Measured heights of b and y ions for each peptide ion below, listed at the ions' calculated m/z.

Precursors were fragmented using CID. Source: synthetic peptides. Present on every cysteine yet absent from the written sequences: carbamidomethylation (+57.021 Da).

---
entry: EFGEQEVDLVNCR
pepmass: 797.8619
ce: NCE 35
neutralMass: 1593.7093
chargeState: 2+
mz: [335.150, 449.193, 463.182, 548.261, 566.774, 591.241, 631.296, 659.806, 661.345, 720.284, 733.341, 776.372, 819.352, 875.440, 934.379, 1004.483, 1047.463, 1132.542, 1146.531, 1260.574, 1261.584, 1318.606, 1420.605]
h: [11, 100, 5, 47, 7, 5, 2, 10, 31, 8, 4, 92, 15, 38, 9, 27, 15, 20, 30, 3, 5, 6, 2]
label: ["y(2)", "y(3)", "b(4)", "y(4)", "y(9)^2", "b(5)", "y(10)^2", "y(11)^2", "y(5)", "b(6)", "y(12)^2", "y(6)", "b(7)", "y(7)", "b(8)", "y(8)", "b(9)", "y(9)", "b(10)", "b(11)", "y(10)", "y(11)", "b(12)"]

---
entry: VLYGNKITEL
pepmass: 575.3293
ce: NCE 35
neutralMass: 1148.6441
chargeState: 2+
mz: [213.160, 261.145, 362.192, 376.223, 433.245, 445.261, 469.253, 475.276, 509.782, 525.795, 547.287, 603.371, 675.382, 717.414, 774.436, 788.466, 889.514, 937.499, 1018.557, 1050.583]
h: [15, 5, 12, 6, 2, 2, 40, 4, 24, 6, 3, 3, 7, 6, 28, 32, 28, 100, 19, 2]
label: ["b(2)", "y(2)", "y(3)", "b(3)", "b(4)", "b(8)^2", "y(8)^2", "y(4)", "b(9)^2", "y(9)^2", "b(5)", "y(5)", "b(6)", "y(6)", "y(7)", "b(7)", "b(8)", "y(8)", "b(9)", "y(9)"]

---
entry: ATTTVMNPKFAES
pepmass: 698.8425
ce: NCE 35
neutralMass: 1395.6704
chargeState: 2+
mz: [235.092, 339.676, 375.187, 453.198, 472.747, 474.256, 511.752, 546.281, 562.276, 581.293, 605.296, 612.800, 646.321, 663.324, 678.346, 719.339, 792.389, 923.429, 944.487, 1022.498, 1091.555, 1123.545, 1162.593, 1224.593, 1291.635]
h: [4, 5, 2, 7, 2, 14, 5, 2, 1, 13, 13, 12, 100, 15, 45, 11, 32, 85, 11, 12, 10, 5, 32, 2, 2]
label: ["y(2)", "y(6)^2", "b(4)", "y(4)", "b(9)^2", "b(5)", "y(9)^2", "b(10)^2", "y(10)^2", "y(5)", "b(6)", "y(11)^2", "b(12)^2", "y(12)^2", "y(6)", "b(7)", "y(7)", "y(8)", "b(9)", "y(9)", "b(10)", "y(10)", "b(11)", "y(11)", "b(12)"]

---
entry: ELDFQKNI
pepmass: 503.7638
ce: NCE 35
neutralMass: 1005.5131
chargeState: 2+
mz: [243.134, 246.145, 325.187, 358.161, 374.240, 381.195, 382.701, 438.217, 439.243, 633.288, 649.367, 761.383, 764.394, 875.426, 877.478]
h: [34, 47, 8, 9, 100, 4, 17, 79, 57, 28, 30, 38, 62, 43, 19]
label: ["b(2)", "y(2)", "y(5)^2", "b(3)", "y(3)", "b(6)^2", "y(6)^2", "b(7)^2", "y(7)^2", "b(5)", "y(5)", "b(6)", "y(6)", "b(7)", "y(7)"]

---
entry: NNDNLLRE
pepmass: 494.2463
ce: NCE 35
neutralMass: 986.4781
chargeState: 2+
mz: [148.060, 229.093, 265.668, 304.162, 344.120, 380.203, 417.246, 420.720, 437.225, 458.163, 530.330, 571.247, 644.373, 684.331, 759.400, 840.432, 873.442]
h: [7, 28, 1, 100, 16, 1, 78, 78, 27, 20, 27, 27, 60, 28, 75, 31, 5]
label: ["y(1)", "b(2)", "y(4)^2", "y(2)", "b(3)", "y(6)^2", "y(3)", "b(7)^2", "y(7)^2", "b(4)", "y(4)", "b(5)", "y(5)", "b(6)", "y(6)", "b(7)", "y(7)"]

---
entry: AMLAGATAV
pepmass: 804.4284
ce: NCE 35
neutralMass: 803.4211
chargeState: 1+
mz: [387.206, 418.230, 444.228, 489.267, 515.265, 602.351, 616.312, 687.349]
h: [3, 3, 4, 8, 28, 8, 41, 100]
label: ["b(4)", "y(5)", "b(5)", "y(6)", "b(6)", "y(7)", "b(7)", "b(8)"]

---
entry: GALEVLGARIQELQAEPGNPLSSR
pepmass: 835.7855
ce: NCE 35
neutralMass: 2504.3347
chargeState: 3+
mz: [262.151, 349.183, 371.193, 414.222, 434.256, 462.267, 470.261, 478.743, 514.262, 554.827, 559.320, 578.291, 583.345, 619.349, 634.833, 640.366, 673.363, 675.891, 699.355, 711.404, 730.384, 739.920, 763.384, 775.438, 819.926, 827.437, 867.505, 888.486, 897.977, 916.997, 933.495, 956.480, 962.006, 974.018, 980.589, 1018.548, 1022.545, 1027.517, 1068.082, 1079.087, 1108.647, 1122.603, 1132.603, 1155.575, 1166.119, 1189.145, 1224.664, 1237.690, 1268.659, 1350.774, 1549.870, 1678.912]
h: [1, 3, 3, 7, 3, 1, 4, 2, 2, 4, 13, 3, 6, 11, 3, 2, 4, 9, 8, 5, 7, 14, 10, 52, 10, 100, 8, 5, 7, 7, 5, 21, 11, 17, 9, 8, 5, 13, 7, 4, 9, 10, 12, 5, 3, 3, 2, 5, 1, 3, 2, 3]
label: ["y(2)", "y(3)", "b(4)", "y(8)^2", "b(9)^2", "y(4)", "b(5)", "y(9)^2", "y(10)^2", "b(11)^2", "y(5)", "y(11)^2", "b(6)", "b(12)^2", "y(12)^2", "b(7)", "y(6)", "b(13)^2", "y(13)^2", "b(8)", "y(7)", "b(14)^2", "y(14)^2", "b(15)^2", "y(15)^2", "y(8)", "b(9)", "b(17)^2", "y(16)^2", "b(18)^2", "y(17)^2", "y(9)", "y(18)^2", "b(19)^2", "b(10)", "y(19)^2", "b(20)^2", "y(10)", "y(20)^2", "b(21)^2", "b(11)", "b(22)^2", "y(21)^2", "y(11)", "b(23)^2", "y(22)^2", "y(23)^2", "b(12)", "y(12)", "b(13)", "b(15)", "b(16)"]

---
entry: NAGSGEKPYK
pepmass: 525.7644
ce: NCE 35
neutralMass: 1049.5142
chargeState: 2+
mz: [186.087, 243.109, 310.176, 330.141, 371.180, 387.162, 404.714, 407.229, 433.224, 452.712, 468.743, 516.205, 535.324, 644.300, 664.366, 721.388, 741.353, 808.420, 865.441, 904.416, 936.479]
h: [24, 6, 3, 9, 2, 1, 1, 38, 86, 4, 70, 100, 20, 9, 6, 35, 4, 33, 80, 17, 2]
label: ["b(2)", "b(3)", "y(2)", "b(4)", "b(8)^2", "b(5)", "y(7)^2", "y(3)", "y(8)^2", "b(9)^2", "y(9)^2", "b(6)", "y(4)", "b(7)", "y(5)", "y(6)", "b(8)", "y(7)", "y(8)", "b(9)", "y(9)"]

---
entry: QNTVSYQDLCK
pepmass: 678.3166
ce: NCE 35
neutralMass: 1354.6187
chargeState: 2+
mz: [243.109, 307.143, 344.156, 420.228, 443.225, 506.742, 530.257, 535.254, 557.266, 614.287, 663.313, 821.379, 826.376, 913.408, 936.406, 1012.477, 1049.490, 1113.525, 1209.521]
h: [4, 8, 3, 7, 4, 1, 2, 15, 3, 1, 20, 1, 23, 100, 3, 16, 2, 12, 3]
label: ["b(2)", "y(2)", "b(3)", "y(3)", "b(4)", "y(8)^2", "b(5)", "y(4)", "y(9)^2", "y(10)^2", "y(5)", "b(7)", "y(6)", "y(7)", "b(8)", "y(8)", "b(9)", "y(9)", "b(10)"]

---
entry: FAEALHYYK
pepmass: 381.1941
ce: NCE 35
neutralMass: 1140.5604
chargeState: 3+
mz: [219.113, 305.653, 310.176, 335.171, 362.195, 397.713, 462.235, 473.239, 498.235, 610.298, 723.382, 794.420]
h: [16, 4, 1, 2, 2, 6, 46, 5, 100, 3, 1, 2]
label: ["b(2)", "y(4)^2", "y(2)", "b(6)^2", "y(5)^2", "y(6)^2", "y(7)^2", "y(3)", "b(8)^2", "y(4)", "y(5)", "y(6)"]